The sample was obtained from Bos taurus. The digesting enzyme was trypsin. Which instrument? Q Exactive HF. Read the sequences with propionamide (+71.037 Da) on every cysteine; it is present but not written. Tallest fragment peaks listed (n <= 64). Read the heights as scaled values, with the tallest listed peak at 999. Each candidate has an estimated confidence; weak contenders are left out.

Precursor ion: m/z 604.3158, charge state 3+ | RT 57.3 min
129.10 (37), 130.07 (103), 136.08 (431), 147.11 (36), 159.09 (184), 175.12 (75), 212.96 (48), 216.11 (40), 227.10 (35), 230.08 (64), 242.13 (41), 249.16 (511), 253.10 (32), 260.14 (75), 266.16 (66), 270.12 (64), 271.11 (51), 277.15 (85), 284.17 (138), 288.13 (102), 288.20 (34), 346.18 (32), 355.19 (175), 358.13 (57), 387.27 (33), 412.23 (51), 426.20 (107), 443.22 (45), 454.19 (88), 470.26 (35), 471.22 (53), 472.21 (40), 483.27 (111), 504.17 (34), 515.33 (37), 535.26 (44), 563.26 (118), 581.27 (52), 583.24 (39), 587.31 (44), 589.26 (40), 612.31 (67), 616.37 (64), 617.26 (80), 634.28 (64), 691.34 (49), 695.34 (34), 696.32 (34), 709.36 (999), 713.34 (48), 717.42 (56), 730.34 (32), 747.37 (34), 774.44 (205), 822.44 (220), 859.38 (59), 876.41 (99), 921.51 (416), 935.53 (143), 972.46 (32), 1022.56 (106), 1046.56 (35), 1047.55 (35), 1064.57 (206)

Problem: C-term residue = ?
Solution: Lysine, K.

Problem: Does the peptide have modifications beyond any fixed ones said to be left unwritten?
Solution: Modifications to report: none.

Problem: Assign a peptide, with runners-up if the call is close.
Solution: IYGADNIELLPEAQHK (confidence 99%)

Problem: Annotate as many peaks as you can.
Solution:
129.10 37 y1-H2O
130.07 103 ?
136.08 431 imm(Y)
147.11 36 y1
159.09 184 ?
175.12 75 ?
212.96 48 ?
216.11 40 ?
227.10 35 int(PE)
230.08 64 int(DN)
242.13 41 ?
249.16 511 a2
253.10 32 ?
260.14 75 ?
266.16 66 y2-H2O
270.12 64 ?
271.11 51 ?
277.15 85 b2
284.17 138 y2
288.13 102 ?
288.20 34 ?
346.18 32 y6-H2O 2+
355.19 175 y6 2+
358.13 57 int(GADN)
387.27 33 ?
412.23 51 y3
426.20 107 int(PEAQ)
443.22 45 ?
454.19 88 ?
470.26 35 int(NIEL)
471.22 53 ?
472.21 40 ?
483.27 111 y4
504.17 34 ?
515.33 37 ?
535.26 44 ?
563.26 118 int(PEAQH)
581.27 52 ?
583.24 39 ?
587.31 44 ?
589.26 40 ?
612.31 67 y5
616.37 64 ?
617.26 80 b6-NH3
634.28 64 b6
691.34 49 y6-H2O
695.34 34 ?
696.32 34 ?
709.36 999 y6
713.34 48 ?
717.42 56 ?
730.34 32 b7-NH3
747.37 34 b7
774.44 205 ?
822.44 220 y7
859.38 59 b8-NH3
876.41 99 b8
921.51 416 ?
935.53 143 y8
972.46 32 b9-NH3
1022.56 106 ?
1046.56 35 y9-H2O
1047.55 35 y9-NH3
1064.57 206 y9

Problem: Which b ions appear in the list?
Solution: b2, b6, b7 and b8.

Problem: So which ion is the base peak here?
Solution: The peak at m/z 709.36 belongs to y6, i.e. the last 6 residues (PEAQHK), charge 1+.

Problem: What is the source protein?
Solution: C-1-tetrahydrofolate synthase, cytoplasmic (MTHFD1, A4FUD0), residues 833 to 848.

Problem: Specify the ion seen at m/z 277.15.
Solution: mz=277.15; ion=b2; description=the first 2 residues (IY), charge 1+